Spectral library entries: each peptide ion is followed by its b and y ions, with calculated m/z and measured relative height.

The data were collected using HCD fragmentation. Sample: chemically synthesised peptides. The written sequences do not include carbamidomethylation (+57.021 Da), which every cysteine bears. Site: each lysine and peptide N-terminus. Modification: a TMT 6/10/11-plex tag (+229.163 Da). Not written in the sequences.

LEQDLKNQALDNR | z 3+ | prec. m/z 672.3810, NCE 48
175.1190 33 y1
289.1619 100 y2
343.2543 20 b1
404.1888 3 y3
472.2969 20 b2
517.2729 2 y4
588.3100 3 y5
593.3658 3 b6++
600.3555 7 b3
650.3873 3 b7++
650.8804 2 y9++
714.4166 3 b8++
715.3824 29 b4
828.4664 5 b5
830.4115 2 y7

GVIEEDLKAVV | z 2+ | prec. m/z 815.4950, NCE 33
287.1917 10 b1
386.2601 24 b2
499.3441 14 b3
628.3867 11 b4
645.4497 8 y4
671.9028 53 b8++
672.4028 22 y10++
707.4213 68 b9++
756.9555 100 b10++
758.5338 32 y5
872.4563 38 b6
873.5607 4 y6
985.5403 6 b7
1002.6033 8 y7
1131.6459 10 y8
1244.7300 11 y9
1343.7983 3 y10

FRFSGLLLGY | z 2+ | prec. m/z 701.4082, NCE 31
182.0812 16 y1
239.1026 21 y2
352.1867 9 y3
412.7345 2 b5++
465.2708 2 y4
469.2765 22 b6++
525.8185 88 b7++
533.3397 2 b2
582.3605 100 b8++
610.8713 60 b9++
680.4081 2 b3
767.4402 1 b4
824.4617 3 b5
937.5457 25 b6
1025.5779 2 y9
1050.6298 49 b7
1163.7139 14 b8
1220.7354 8 b9

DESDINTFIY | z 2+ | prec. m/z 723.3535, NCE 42
182.0812 3 y1
295.1652 3 y2
345.1971 6 b1
474.2397 8 b2
561.2718 6 b3
676.2987 100 b4
789.3828 33 b5
903.4257 33 b6
1004.4734 8 b7

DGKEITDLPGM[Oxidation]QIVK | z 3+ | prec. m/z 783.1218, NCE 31
345.1971 6 b1
376.2757 19 y1
432.2647 1 y5++
444.7632 6 b4++
475.3441 24 y2
501.3052 7 b5++
509.3018 25 y7++
551.8290 5 b6++
565.8439 3 y8++
588.4282 12 y3
609.3425 100 b7++
665.8846 52 b8++
714.4109 7 b9++
716.4868 9 y4
742.9217 9 b10++
816.4394 6 b11++
863.5222 1 y5
880.4687 9 b12++
888.5191 2 b4
920.5436 4 y6
937.0107 5 b13++
986.5449 3 b14++
1001.6031 2 b5
1002.0842 3 y14++
1017.5964 17 y7
1102.6509 1 b6
1130.6805 9 y8
1217.6777 19 b7
1245.7074 1 y9
1330.7618 19 b8
1346.7551 1 y10

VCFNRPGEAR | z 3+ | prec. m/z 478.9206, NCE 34
175.1190 28 y1
246.1561 100 y2
265.1401 18 y5++
329.2386 14 b1
343.1906 3 y6++
375.1987 2 y3
400.2121 1 y7++
432.2201 12 y4
453.7445 48 b5++
473.7463 3 y8++
489.2693 31 b2
529.2729 70 y5
530.7816 7 b7++
553.7617 12 y9++
595.3029 95 b8++
630.8215 15 b9++
636.3377 8 b3
750.3806 6 b4

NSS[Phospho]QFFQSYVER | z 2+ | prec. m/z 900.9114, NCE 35
175.1190 100 y1
304.1616 15 y2
344.2131 79 b1
431.2452 29 b2
566.2933 15 y4
653.3253 25 y5
781.3839 18 y6
873.3705 13 b5
928.4523 23 y7
1020.4389 9 b6
1075.5208 18 y8
1148.4976 2 b7
1203.5793 21 y9

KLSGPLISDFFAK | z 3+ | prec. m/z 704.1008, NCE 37
294.2177 6 b1++
350.7597 7 b2++
376.2757 28 y1
394.2757 15 b3++
422.7865 37 b4++
447.3128 44 y2
471.3128 25 b5++
527.8549 100 b6++
584.3969 40 b7++
587.4281 7 b1
594.3813 35 y3
627.9129 14 b8++
685.4264 73 b9++
700.5121 4 b2
741.4497 27 y4
758.9606 12 b10++
787.5442 4 b3
832.4948 4 b11++
844.5657 7 b4
856.4766 14 y5
868.0134 2 b12++
943.5087 35 y6
1054.7025 7 b6
1056.5928 9 y7
1167.7865 2 b7
1169.6768 2 y8
1266.7295 2 y9
1323.7510 1 y10
1369.8456 4 b9
1410.7831 2 y11